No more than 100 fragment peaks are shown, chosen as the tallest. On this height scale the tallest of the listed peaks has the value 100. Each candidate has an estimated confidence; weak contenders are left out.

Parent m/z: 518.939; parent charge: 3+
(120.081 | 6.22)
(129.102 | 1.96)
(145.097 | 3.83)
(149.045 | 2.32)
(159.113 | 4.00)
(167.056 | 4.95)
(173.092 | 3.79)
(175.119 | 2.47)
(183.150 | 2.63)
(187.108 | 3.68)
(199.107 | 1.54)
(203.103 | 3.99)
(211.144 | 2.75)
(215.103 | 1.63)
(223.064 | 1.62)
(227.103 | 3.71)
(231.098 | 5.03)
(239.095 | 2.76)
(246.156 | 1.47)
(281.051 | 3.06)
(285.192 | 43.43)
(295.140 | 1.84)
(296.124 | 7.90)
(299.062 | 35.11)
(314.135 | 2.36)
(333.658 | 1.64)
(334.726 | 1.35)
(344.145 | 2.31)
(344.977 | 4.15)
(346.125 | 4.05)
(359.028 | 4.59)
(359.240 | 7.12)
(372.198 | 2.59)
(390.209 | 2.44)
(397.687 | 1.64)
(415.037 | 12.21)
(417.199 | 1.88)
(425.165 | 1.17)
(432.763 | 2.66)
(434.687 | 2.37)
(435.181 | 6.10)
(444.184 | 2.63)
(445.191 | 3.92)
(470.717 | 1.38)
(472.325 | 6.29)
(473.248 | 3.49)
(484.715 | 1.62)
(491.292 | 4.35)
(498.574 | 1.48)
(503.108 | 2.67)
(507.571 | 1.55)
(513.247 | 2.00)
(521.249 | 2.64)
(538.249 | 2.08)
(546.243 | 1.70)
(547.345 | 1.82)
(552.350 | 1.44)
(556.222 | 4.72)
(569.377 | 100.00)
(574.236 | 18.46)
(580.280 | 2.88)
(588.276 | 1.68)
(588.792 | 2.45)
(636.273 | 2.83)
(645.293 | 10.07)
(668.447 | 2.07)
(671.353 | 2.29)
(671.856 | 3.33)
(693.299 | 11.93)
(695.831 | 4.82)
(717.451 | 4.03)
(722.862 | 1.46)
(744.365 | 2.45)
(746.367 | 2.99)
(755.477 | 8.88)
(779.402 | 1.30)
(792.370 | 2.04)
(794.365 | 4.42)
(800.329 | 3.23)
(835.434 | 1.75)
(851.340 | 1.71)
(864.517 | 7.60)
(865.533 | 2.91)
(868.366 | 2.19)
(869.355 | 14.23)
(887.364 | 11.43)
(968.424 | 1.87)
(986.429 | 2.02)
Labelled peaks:
y5+ 569.377
y5++ 285.192
b5+ 574.236
b8-H2O+ 869.355
b8+ 887.364
y7+ 755.477
internal-PQ[Deamidated]S-H2O 296.124
y3+ 359.240
y4+ 472.325
b2+ 231.098
b5-H2O+ 556.222
y9++ 491.292
b3+ 346.125
internal-SV-CO 159.113
a2+ 203.103
b4+ 445.191
internal-EP 227.103
internal-SV 187.108
b7+ 800.329
internal-PL 211.144
internal-PL-CO 183.150
y1+ 175.119
internal-PQ[Deamidated]S 314.135
internal-EDV 344.145
y6+ 668.447
b9+ 986.429
a4+ 417.199
b9-H2O+ 968.424
a5+ 546.243
internal-DV 215.103
internal-EP-CO 199.107
y2+ 246.156
y5-NH3+ 552.350
y6++ 334.726
Peptide candidates:
#1 TEDVEPQ[Deamidated]SVPLLAR (prob. 99%)
PTMs: deamidation on Q7
Theoretical neutral mass: 1553.7937 Da
Source protein: Receptor-type tyrosine-protein phosphatase alpha (PTPRA, P18433)
Protein positions: 197-210
Organism: Homo sapiens
Observed mass: 1553.795 Da
Order not fixed by the main ion series: T1-E2, P6-Q7

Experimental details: The sample was taken from Homo sapiens. The proteins underwent trypsin digestion. Which fragmentation method? HCD.